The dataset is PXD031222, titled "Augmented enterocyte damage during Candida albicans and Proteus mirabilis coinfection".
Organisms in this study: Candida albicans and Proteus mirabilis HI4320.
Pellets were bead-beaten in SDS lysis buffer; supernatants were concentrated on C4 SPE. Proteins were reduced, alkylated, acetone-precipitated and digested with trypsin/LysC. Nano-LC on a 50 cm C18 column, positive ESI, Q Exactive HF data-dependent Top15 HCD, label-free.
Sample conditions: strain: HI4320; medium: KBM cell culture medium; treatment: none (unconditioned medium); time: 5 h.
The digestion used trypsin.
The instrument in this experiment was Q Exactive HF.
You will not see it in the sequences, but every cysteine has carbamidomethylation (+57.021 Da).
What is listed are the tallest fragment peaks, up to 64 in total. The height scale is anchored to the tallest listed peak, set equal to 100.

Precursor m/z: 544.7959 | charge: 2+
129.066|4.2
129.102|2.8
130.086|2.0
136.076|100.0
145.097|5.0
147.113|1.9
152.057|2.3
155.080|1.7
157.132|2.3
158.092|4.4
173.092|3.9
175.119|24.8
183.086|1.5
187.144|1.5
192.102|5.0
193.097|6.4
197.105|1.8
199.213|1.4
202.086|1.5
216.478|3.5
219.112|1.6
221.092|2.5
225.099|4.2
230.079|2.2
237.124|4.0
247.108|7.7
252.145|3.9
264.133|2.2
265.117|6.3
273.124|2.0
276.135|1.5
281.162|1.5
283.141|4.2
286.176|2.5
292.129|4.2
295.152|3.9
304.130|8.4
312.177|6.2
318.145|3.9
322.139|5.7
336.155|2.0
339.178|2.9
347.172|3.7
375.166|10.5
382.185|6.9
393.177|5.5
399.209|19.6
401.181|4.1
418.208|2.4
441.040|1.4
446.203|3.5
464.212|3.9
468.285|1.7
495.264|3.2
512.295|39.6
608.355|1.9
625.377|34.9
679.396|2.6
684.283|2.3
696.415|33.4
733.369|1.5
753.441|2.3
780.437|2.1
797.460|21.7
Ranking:
1) AGYTAIISHR (very high)
Calculated monoisotopic mass: 1087.5774 Da | Mass error: -0.2 ppm | Intensity explained: 86% | Backbone bonds with an ion: 8 of 9 | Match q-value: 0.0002 | Protein match: Enolase (eno, B4EUF7) | Location: 363-372 | Termini: one end was not made by the enzyme | Order not shown by the fragments: A1-G2
Fragment matches: 136.076 immonium Y, 512.295 y4+, 625.377 y5+, 696.415 y6+, 175.119 y1+, 797.460 y7+, 399.209 y3+, 375.166 b4-H2O+, 304.130 internal-GYT-H2O, 247.108 internal-YT-H2O, 382.185 y3-NH3+, 193.097 internal-GY-CO, 265.117 internal-YT, 312.177 y2+, 322.139 internal-GYT, 393.177 b4+, 145.097 internal-TA-CO, 158.092 y1-NH3+, 292.129 b3+, 129.066 b2+, 225.099 internal-SH, 237.124 internal-YT-CO, 464.212 b5+, 295.152 y2-NH3+, 318.145 internal-YTA-H2O, 173.092 internal-TA, 446.203 b5-H2O+, 495.264 y4-NH3+, 679.396 y6-NH3+, 286.176 internal-TAI, 221.092 internal-GY, 264.133 a3+, 780.437 y7-NH3+, 336.155 internal-YTA, 608.355 y5-NH3+, 155.080 internal-TA-H2O